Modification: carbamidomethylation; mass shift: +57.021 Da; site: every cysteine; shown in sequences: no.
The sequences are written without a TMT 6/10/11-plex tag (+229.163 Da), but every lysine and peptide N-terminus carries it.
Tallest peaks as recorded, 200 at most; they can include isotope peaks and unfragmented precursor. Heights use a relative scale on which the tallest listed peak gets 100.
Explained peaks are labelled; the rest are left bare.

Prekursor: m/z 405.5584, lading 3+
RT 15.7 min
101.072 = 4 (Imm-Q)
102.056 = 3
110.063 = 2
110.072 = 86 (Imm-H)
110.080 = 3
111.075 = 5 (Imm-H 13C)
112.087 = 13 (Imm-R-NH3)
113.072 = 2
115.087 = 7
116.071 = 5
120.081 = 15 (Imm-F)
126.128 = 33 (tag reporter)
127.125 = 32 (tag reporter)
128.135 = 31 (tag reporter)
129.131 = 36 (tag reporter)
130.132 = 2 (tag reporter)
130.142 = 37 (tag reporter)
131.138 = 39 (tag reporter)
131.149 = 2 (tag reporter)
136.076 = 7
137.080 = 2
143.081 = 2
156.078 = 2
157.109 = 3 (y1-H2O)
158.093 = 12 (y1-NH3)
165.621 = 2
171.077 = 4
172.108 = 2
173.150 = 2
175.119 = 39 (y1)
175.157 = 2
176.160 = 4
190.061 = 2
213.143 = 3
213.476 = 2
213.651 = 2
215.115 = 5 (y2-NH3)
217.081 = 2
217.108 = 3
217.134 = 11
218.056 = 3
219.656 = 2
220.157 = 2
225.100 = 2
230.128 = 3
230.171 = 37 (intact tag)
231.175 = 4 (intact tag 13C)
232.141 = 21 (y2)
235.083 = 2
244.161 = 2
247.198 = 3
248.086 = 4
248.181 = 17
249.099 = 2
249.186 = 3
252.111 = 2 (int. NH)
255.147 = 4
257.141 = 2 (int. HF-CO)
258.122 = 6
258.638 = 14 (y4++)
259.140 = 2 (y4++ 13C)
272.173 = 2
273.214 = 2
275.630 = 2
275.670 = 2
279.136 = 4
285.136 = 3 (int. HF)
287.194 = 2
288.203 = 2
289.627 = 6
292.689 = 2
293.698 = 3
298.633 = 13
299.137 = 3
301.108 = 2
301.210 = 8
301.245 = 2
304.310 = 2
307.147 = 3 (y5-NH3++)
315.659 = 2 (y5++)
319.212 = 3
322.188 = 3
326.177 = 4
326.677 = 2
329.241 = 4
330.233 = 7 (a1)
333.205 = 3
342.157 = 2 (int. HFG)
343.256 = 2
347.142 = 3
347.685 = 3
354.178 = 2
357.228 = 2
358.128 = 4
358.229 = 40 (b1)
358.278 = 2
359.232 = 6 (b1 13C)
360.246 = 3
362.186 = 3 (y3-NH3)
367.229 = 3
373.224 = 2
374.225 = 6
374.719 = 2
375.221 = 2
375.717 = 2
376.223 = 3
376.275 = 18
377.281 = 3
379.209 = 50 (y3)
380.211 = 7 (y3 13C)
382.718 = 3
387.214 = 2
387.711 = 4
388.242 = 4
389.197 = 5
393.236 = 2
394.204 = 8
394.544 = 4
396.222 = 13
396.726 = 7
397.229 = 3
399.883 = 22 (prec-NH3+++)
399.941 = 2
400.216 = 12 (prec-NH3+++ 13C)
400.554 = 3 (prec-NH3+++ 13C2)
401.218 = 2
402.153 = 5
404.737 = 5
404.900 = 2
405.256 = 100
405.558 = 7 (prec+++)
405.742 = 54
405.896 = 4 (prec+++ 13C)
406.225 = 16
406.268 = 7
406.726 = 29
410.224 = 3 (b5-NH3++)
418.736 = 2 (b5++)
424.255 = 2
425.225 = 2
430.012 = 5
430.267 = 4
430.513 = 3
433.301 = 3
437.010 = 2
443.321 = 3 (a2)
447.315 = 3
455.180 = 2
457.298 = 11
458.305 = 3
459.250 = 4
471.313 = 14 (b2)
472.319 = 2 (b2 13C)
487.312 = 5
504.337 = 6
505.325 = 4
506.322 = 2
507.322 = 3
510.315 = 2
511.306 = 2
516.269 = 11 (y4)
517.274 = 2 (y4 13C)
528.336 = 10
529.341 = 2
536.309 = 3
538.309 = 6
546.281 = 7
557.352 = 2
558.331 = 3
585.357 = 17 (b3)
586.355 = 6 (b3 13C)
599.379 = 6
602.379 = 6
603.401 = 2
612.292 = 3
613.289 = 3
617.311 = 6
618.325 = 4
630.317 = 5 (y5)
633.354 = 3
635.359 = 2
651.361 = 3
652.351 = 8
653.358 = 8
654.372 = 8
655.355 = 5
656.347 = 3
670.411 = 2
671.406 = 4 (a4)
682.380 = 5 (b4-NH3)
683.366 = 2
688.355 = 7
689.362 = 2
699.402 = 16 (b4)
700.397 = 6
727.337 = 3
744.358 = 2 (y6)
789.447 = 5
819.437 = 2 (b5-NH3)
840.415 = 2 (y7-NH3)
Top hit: QLNNHFGR (0.99)
PTMs: only the fixed ones | Chemical formula: C50[13C]4H84N17[15N]O14 | Theoretical neutral mass: 1213.6519 Da | Backbone bonds with an ion: 7 of 7 | Residues the ladder does not order: none

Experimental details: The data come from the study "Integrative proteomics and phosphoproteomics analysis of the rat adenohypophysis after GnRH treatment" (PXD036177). The sample was prepared from Rattus norvegicus. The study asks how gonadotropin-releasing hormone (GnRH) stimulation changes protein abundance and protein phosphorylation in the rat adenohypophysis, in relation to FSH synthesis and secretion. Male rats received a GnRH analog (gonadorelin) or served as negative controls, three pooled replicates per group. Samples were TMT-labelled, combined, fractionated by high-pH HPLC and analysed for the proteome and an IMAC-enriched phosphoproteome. Sample details: material: adenohypophysis; multiplexed conditions: negative control and GnRH (gonadorelin) treated. Digestion of the proteins employed trypsin. MS/MS on Q Exactive HF, fragmentation by HCD.